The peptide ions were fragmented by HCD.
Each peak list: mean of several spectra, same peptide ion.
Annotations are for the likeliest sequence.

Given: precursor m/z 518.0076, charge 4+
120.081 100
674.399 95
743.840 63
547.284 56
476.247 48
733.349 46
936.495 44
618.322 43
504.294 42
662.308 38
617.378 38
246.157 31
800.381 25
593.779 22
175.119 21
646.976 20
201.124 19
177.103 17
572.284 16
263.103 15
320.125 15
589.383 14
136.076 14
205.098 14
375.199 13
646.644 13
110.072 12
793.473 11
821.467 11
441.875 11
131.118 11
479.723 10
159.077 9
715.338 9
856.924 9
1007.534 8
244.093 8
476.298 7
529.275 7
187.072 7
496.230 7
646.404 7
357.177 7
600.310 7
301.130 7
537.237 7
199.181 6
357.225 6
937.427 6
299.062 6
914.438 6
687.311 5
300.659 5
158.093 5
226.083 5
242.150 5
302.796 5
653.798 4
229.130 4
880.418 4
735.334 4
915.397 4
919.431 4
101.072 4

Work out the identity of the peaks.
101.07 [Imm-Q] | 110.07 [Imm-H] | 120.08 [Imm-F] | 136.08 [Imm-Y] | 158.09 [y1-NH3] | 175.12 [y1] | 242.15 [b2] | 357.18 [b3] | 441.88 [y10^3] | 479.72 [y7^2] | 496.23 [y11^3] | 537.24 [y8^2] | 547.28 [b9-H2O^2] | 572.28 [y4] | 593.78 [y9^2] | 653.80 [y10-NH3^2] | 662.31 [y10^2] | 687.31 [y5] | 735.33 [y11-NH3^2] | 743.84 [y11^2] | 800.38 [y12^2] | 856.92 [y13^2] | 914.44 [y14^2]

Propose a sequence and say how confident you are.
#1 IQDLIYHLDRDDFYSR (confidence 99%)

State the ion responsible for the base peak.
The ion Imm-F accounts for m/z 120.081: the immonium ion of phenylalanine.

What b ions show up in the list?
b2 and b3.